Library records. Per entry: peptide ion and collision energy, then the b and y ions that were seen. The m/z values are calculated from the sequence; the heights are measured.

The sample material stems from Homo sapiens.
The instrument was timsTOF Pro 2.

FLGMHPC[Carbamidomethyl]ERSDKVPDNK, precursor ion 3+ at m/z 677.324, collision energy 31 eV
261.156	643	y2
261.160	651	b2
318.181	147	b3
422.186	821	b7^2+
473.235	364	y4
665.787	759	b11^2+
674.320	844	y11^2+
683.333	550	b6
700.399	798	y6
722.846	899	y12^2+
729.834	813	b12^2+
779.369	875	b13^2+
791.376	426	y13^2+
815.426	519	y7
885.406	759	y15^2+
885.409	891	b15^2+
902.458	953	y8
941.949	999	y16^2+
942.430	697	b16^2+

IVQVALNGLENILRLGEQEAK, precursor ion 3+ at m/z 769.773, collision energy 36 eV
213.160	429	b2
218.150	323	y2
341.218	501	b3
440.287	999	b4
465.754	357	y8^2+
475.251	76	y4
511.324	415	b5
522.296	498	y9^2+
604.294	354	y5
624.408	264	b6
635.859	488	y11^2+
661.315	240	y6
700.381	395	y12^2+
738.451	233	b7
774.399	120	y7
785.433	519	y14^2+
842.455	522	y15^2+
898.997	508	y16^2+
930.500	127	y8
934.515	803	y17^2+
984.050	378	y18^2+
1043.584	484	y9
1045.584	357	b19^2+
1048.079	333	y19^2+
1097.613	216	y20^2+
1270.711	189	y11

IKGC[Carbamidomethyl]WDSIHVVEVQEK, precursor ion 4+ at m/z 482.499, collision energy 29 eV
252.145	999	y4^2+
276.155	695	y2
459.238	591	b4
484.264	976	y8^2+
503.282	436	y4
549.263	539	b9^2+
584.322	873	y10^2+
641.836	477	y11^2+
645.318	287	b5
731.393	431	y6
760.345	568	b6
762.387	534	b13^2+
830.462	821	y7
847.377	390	b7
960.461	379	b8
967.521	218	y8

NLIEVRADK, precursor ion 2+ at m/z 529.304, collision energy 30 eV
228.134	151	b2
341.218	117	b3
470.261	157	b4
489.278	137	y4
588.346	448	y5
717.389	447	y6
725.430	129	b6
796.468	146	b7
830.473	999	y7
911.495	189	b8
943.557	80	y8

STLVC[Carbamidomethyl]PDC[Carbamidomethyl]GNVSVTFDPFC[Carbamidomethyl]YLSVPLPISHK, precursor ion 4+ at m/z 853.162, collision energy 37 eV
302.171	531	b3
371.204	685	y3
396.242	482	y7^2+
401.239	782	b4
445.777	859	y8^2+
561.270	496	b5
581.341	803	y5
627.366	342	y11^2+
707.382	999	y12^2+
773.350	419	b7
780.916	552	y13^2+
791.477	566	y7
829.442	517	y14^2+
886.956	713	y15^2+
890.546	314	y8
960.490	230	y16^2+
977.578	503	y9
990.402	503	b9
1011.014	629	y17^2+
1060.548	615	y18^2+
1104.064	803	y19^2+
1104.445	768	b10
1153.598	580	y20^2+
1203.513	573	b11
1253.725	664	y11
1290.545	307	b12
1413.756	545	y12

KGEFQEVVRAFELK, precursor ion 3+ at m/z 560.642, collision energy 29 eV
260.197	712	y2
462.235	351	b4
481.295	839	y8^2+
590.293	361	b5
683.380	569	y11^2+
710.865	999	b12^2+
719.336	298	b6
747.901	489	y12^2+
763.446	648	y6
767.407	595	b13^2+
776.412	579	y13^2+
862.515	234	y7
961.583	276	y8
1073.574	484	b9
1090.625	330	y9

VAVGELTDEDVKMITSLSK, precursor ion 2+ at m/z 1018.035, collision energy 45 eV
327.203	736	b4
434.261	472	y4
456.245	694	b5
535.309	638	y5
569.329	493	b6
648.393	999	y6
670.377	534	b7
779.433	444	y7
785.404	978	b8
907.528	486	y8
914.447	465	b9
1006.597	465	y9
1029.474	603	b10
1121.623	541	y10
1250.666	444	y11
1365.693	534	y12
1387.677	402	b13
1500.761	125	b14
1601.809	90	b15
1688.841	153	b16

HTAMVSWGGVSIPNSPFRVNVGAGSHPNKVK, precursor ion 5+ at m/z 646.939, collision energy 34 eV
239.114	462	b2
246.181	422	y2
435.700	527	b8^2+
441.191	402	b4
464.211	723	b9^2+
488.319	477	y4
497.775	607	y10^2+
540.260	662	b5
557.261	532	b11^2+
585.372	537	y5
627.292	899	b6
719.351	201	b14^2+
722.431	487	y6
731.916	482	y14^2+
809.463	226	y7
813.371	367	b7
853.976	557	y16^2+
866.484	412	y8
927.414	130	b9
937.521	381	y9
954.514	688	y18^2+
994.543	135	y10
1003.040	999	y19^2+
1026.483	266	b10
1059.582	361	y20^2+
1103.098	387	y21^2+
1113.515	291	b11
1209.654	387	y24^2+

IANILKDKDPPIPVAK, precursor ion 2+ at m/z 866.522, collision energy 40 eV
299.171	480	b3
412.255	327	b4
414.271	523	y4
525.340	292	b5
653.434	371	b6
721.461	999	y7
768.461	327	b7
836.488	39	y8
896.556	319	b8
964.583	257	y9
1011.583	519	b9
1079.609	384	y10
1207.704	257	y11
1318.773	471	b12
1320.789	39	y12

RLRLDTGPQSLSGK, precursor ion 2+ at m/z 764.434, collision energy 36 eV
291.166	700	y3
491.282	700	y5
619.341	780	y6
654.405	489	b5
716.394	321	y7
755.452	999	b6
874.463	532	y9

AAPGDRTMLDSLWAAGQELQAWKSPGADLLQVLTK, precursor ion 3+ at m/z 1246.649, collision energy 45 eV
814.540	422	y7
1154.678	405	y11
1228.599	999	b12
1241.710	620	y12
1249.118	525	b23^2+
1255.674	198	y23^2+
1292.634	930	b24^2+

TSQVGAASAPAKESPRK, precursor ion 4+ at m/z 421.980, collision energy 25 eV
372.722	738	y6^2+
400.267	817	y3
456.767	999	y8^2+
473.235	463	b5
487.299	458	y4
492.285	659	y9^2+
535.801	694	y10^2+
571.320	389	y11^2+
606.838	743	y12^2+
616.341	709	y5
635.349	463	y13^2+
684.883	463	y14^2+
744.436	197	y6
815.473	335	y7
912.526	98	y8

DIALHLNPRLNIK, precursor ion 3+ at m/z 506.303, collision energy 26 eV
229.118	999	b2
300.155	469	b3
484.306	39	y8^2+
515.793	39	b9^2+
550.298	313	b5
552.835	786	y9^2+
572.335	508	b10^2+
609.378	556	y10^2+
629.357	942	b11^2+
644.896	608	y11^2+
663.382	604	b6
740.478	473	y6
854.521	447	y7
967.605	261	y8
1104.664	447	y9